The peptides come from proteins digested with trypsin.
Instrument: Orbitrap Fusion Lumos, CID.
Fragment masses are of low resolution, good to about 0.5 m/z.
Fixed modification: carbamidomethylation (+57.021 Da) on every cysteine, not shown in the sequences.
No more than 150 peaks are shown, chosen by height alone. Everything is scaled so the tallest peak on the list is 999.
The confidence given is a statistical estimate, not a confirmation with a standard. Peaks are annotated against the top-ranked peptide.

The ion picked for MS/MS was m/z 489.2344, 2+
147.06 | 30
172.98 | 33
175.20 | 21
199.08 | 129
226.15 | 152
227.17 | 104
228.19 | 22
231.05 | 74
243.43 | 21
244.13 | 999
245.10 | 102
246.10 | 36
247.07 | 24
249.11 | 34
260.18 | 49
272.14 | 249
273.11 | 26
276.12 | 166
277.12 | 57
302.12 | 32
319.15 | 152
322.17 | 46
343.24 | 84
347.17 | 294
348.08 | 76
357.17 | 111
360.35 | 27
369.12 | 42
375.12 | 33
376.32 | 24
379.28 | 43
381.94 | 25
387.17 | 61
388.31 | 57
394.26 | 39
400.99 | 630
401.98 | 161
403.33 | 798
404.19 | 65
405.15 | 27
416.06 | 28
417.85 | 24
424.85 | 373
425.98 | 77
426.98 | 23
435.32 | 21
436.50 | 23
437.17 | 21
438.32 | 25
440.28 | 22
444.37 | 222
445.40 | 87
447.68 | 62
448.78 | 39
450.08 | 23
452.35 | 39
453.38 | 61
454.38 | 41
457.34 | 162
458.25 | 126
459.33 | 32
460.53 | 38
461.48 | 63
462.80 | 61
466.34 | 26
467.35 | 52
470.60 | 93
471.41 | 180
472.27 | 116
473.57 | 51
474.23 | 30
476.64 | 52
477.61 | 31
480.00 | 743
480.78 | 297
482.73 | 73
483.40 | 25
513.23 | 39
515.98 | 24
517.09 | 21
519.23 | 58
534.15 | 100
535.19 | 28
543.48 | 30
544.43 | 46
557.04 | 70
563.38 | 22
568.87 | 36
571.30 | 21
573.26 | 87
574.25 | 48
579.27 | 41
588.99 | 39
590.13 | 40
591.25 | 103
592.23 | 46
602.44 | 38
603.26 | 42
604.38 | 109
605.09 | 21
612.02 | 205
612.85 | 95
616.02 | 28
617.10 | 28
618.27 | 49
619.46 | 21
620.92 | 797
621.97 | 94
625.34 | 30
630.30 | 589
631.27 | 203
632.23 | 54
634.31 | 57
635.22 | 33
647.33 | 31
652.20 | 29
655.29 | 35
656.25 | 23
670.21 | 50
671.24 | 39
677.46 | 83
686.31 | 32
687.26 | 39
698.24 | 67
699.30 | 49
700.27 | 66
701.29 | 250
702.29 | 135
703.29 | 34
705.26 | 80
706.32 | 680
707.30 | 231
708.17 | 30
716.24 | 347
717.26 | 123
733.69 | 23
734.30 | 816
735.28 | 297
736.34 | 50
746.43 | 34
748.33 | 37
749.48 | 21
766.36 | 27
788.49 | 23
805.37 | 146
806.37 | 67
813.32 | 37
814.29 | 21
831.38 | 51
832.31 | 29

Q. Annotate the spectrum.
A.
  147.06 y1
  357.17 y3
  444.37 y4
  591.25 y5
  706.32 y6
  805.37 y7
  403.33 y7^2+
  272.14 b3
  387.17 b4
  534.15 b5
  734.30 b7
  831.38 b8
  226.15 y2-H2O
  573.26 y5-H2O
  369.12 b4-H2O
  716.24 b7-H2O
  813.32 b8-H2O
  244.13 y2 or a3
  480.00 parent-H2O^2+
  445.40 y4 13C
  535.19 b5 13C
  592.23 y5 13C
  707.30 y6 13C
  717.26 b7-H2O 13C
  735.28 b7 13C
  806.37 y7 13C
  814.29 b8-H2O 13C
  832.31 b8 13C

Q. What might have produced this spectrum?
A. GDVDM[Oxidation]SLPK
Reliability: very strong, 99%

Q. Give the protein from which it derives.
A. AHNAK nucleoprotein (Ahnak, E9Q616), residues 2835 to 2843.

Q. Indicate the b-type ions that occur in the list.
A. b3, b4, b5, b7 and b8.

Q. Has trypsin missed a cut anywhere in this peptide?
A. No missed sites.

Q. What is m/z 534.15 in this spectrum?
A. Identity of m/z 534.15: b5 - the first 5 residues (GDVDM), charge 1+.